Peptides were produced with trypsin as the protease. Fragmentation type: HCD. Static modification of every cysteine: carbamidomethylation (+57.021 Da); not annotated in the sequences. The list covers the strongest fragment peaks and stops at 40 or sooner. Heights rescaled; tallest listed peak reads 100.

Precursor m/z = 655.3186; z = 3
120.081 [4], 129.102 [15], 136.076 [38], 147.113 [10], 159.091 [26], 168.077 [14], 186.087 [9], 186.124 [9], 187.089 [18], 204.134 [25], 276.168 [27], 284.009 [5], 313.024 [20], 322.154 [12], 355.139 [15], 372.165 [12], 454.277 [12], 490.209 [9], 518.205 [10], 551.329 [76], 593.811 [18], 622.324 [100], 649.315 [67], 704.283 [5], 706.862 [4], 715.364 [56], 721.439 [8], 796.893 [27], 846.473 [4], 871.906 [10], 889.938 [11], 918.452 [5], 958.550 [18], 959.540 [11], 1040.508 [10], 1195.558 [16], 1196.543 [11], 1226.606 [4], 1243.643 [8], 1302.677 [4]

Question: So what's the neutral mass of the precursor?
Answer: 1962.934 Da, i.e. (m/z − 1.00728) × 3.

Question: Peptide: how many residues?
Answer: The peptide has 16 residues.

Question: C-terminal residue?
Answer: Lysine, i.e. K.

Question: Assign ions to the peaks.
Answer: y1-H2O 129.10, imm(Y) 136.08, y1 147.11, imm(W) 159.09, b2-H2O 168.08, b2 186.09, y2-H2O 186.12, y2 204.13, b3-NH3 355.14, b3 372.17, b4-NH3 518.21, y10^2 593.81, y11^2 622.32, p-H2O^3 649.32, b5-NH3 704.28, y12^2 715.36, y13^2 796.89, b14-H2O^2 871.91, y14^2 889.94, y15^2 918.45, y11-NH3 1226.61, y11 1243.64

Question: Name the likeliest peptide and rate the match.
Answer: QGWYWGPITRWEAEGK
Posterior probability: 99%
Alternatives: none

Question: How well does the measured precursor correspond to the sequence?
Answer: Against the calculated m/z of 655.3198, the error is -1.9 ppm.